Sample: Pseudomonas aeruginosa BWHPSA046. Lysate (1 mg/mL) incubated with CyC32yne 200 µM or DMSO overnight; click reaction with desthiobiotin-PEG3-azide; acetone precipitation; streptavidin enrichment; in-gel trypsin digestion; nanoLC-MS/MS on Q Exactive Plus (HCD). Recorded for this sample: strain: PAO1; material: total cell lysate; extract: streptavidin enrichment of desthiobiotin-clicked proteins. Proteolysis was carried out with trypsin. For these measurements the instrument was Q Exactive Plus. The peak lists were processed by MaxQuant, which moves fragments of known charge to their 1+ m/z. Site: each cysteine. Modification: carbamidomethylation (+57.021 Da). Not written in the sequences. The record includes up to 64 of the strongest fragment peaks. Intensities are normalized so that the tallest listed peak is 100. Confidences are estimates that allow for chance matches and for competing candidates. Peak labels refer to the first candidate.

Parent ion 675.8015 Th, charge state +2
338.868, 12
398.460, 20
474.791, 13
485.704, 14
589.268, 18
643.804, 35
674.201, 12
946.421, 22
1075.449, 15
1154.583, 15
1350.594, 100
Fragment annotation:
y5 589.27
precursor-CH4SO(2+) 643.80
y8 946.42
y9 1075.45
precursor 1350.59
Candidate: M[+15.9949]KEEVENNRGE 0.90
PTMs: oxidation on M1 | Calculated mass: 1349.5881 Da | Precursor error: +0.2 ppm | From protein: Phosphate-specific transport system accessory protein PhoU homolog (phoU, Q51547) | Location: 232-242 | Residues the ladder does not order: M1-K2, E4-E6, N7-E11